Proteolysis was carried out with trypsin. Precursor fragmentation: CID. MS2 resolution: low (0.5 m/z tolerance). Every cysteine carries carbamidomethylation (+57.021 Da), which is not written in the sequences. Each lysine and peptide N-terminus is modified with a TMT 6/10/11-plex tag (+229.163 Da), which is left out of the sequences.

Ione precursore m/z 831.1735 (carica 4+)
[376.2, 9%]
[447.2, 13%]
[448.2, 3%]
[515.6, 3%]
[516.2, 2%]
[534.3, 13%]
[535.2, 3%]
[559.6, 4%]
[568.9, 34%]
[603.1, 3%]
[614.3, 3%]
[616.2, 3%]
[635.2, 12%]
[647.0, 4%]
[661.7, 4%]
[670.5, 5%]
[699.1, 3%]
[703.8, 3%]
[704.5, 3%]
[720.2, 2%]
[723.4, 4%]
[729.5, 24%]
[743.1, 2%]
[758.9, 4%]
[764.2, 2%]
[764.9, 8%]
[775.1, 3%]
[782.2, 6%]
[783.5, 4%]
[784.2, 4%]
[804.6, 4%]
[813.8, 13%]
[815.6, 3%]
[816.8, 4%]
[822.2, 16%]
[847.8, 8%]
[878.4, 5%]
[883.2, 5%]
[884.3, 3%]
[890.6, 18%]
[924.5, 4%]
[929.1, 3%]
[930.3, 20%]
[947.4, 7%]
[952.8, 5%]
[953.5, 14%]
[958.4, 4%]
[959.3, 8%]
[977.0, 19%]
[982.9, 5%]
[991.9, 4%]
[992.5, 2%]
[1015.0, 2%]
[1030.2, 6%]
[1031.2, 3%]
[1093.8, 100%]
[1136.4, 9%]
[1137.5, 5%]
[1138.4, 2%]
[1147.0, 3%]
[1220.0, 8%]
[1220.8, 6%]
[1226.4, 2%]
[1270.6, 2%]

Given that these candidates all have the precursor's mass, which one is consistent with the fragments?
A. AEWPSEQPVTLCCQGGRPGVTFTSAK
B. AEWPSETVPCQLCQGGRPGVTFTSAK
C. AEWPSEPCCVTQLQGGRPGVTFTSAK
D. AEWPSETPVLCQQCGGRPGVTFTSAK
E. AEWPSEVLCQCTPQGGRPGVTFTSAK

Final answer: D, AEWPSETPVLCQQCGGRPGVTFTSAK. b and y ions matched: 18 for A, 23 for B, 16 for C, 25 for D and 19 for E.

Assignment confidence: 99%
Marked peaks:
m/z 376.2: y1
m/z 447.2: y2
m/z 448.2: y2 13C
m/z 534.3: y3
m/z 535.2: y3 13C
m/z 568.9: y9^2+
m/z 616.2: b3
m/z 635.2: y4
m/z 847.8: y14^2+
m/z 883.2: y6
m/z 884.3: y6 13C
m/z 991.9: y16^2+
m/z 1030.2: b7
m/z 1031.2: b7 13C
m/z 1093.8: b17^2+
m/z 1136.4: y9
m/z 1137.5: y9 13C
m/z 1220.0: b20^2+
m/z 1226.4: b9
m/z 1270.6: b21^2+